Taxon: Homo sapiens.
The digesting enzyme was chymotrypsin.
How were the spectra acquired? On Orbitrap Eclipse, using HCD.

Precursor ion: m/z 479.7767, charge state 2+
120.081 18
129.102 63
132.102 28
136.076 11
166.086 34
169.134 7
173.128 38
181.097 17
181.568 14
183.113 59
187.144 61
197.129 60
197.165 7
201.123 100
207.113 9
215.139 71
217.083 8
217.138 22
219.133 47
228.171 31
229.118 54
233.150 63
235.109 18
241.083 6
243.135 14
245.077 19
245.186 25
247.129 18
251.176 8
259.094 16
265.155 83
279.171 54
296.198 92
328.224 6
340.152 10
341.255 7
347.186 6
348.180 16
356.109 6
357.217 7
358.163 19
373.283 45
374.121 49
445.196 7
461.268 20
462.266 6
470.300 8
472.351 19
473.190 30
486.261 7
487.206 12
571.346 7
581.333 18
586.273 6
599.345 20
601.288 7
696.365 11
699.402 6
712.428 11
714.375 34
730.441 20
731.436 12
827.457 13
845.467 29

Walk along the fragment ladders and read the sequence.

Precursor: m/z 479.7767; charge: 2+; neutral mass: 957.539 Da.

y ladder as read from the C-terminus, with water plus a proton (19.018) as the base:
y1 132.102: +113.084 = L/I
y2 245.186: +113.084 = L/I
y3 373.283: +128.097 = K
y4 472.351: +99.068 = V
y6 730.441: +258.090 = a mass that would fit E + E
y7 845.467: +115.026 = D
Between the last y ion and the whole peptide (MH+): 113.08 = L/I

The b ladder begins at 1.007 (a proton) and is read from the N-terminus:
b2 229.118: +228.111 = a gap that fits D + L/I, or E + V, or M + P (order open)
b3 358.163: +129.045 = E
b4 487.206: +129.043 = E
b5 586.273: +99.067 = V
b6 714.375: +128.102 = K
b7 827.457: +113.082 = L/I
Difference between MH+ less water and the last b ion: 113.08 = L/I

Result: LDEEVKLI, 957.538 Da (calculated). Caveat: nothing in these steps tells L from I.

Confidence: 99%
Fragment matches: 132.10 y1; 245.19 y2; 373.28 y3; 472.35 y4; 730.44 y6; 845.47 y7; 229.12 b2; 358.16 b3; 487.21 b4; 586.27 b5; 714.38 b6; 827.46 b7; 712.43 y6-H2O; 340.15 b3-H2O; 696.37 b6-H2O; 201.12 a2; 341.26 internal VKL; 356.11 internal DEE-H2O; 357.22 internal EVK; 374.12 internal DEE; 470.30 internal EVKL; 473.19 internal DEEV; 486.26 internal EEVK